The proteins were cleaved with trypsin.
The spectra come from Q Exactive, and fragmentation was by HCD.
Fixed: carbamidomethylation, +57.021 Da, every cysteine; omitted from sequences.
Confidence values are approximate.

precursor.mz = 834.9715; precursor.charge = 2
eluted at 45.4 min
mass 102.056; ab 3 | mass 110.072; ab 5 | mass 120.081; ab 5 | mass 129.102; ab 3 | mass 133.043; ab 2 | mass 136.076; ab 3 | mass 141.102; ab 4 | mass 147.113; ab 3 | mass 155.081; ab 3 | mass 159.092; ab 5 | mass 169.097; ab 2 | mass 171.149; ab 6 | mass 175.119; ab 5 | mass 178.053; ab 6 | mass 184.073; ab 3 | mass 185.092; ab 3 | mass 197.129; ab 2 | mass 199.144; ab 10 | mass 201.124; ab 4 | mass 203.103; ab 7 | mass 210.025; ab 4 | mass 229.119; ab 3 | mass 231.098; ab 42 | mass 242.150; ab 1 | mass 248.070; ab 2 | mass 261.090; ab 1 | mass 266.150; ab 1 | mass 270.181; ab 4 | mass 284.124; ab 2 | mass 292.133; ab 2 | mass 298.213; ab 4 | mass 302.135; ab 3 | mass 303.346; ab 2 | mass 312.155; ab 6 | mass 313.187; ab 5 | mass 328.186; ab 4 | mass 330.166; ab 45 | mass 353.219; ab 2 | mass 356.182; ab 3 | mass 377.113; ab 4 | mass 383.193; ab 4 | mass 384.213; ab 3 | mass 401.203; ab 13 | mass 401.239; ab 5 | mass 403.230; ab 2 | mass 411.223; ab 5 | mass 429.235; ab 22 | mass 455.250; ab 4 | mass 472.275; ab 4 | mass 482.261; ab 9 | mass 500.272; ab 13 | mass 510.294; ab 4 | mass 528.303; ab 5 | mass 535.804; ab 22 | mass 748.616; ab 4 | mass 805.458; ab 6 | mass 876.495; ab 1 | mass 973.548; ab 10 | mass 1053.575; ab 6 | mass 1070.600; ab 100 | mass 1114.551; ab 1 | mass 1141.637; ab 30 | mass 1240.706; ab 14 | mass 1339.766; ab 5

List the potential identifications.
TEVVVAPPAPYLASVR - 99%

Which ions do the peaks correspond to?
175.119: y1 +R, 805.458: y7, 876.495: y8 +A, 973.548: y9 +P, 1070.600: y10 +P, 535.804: y10^2+, 1141.637: y11 +A, 1240.706: y12 +V, 1339.766: y13 +V, 231.098: b2 +TE, 330.166: b3 +V, 429.235: b4 +V, 528.303: b5 +V, 1053.575: y10-NH3, 312.155: b3-H2O, 411.223: b4-H2O, 510.294: b5-H2O, 203.103: a2, 401.239: a4, 141.102: AP-CO internal, 169.097: AP internal, 171.149: VV-CO internal, 199.144: VV internal, 201.124: EV-CO internal, 229.119: EV internal, 266.150: APP internal, 270.181: VVA internal, 298.213: VVV internal, 328.186: EVV internal, 102.056: imm(E), 136.076: imm(Y)

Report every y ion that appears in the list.
y1, y7, y8, y9, y10, y11, y12 and y13.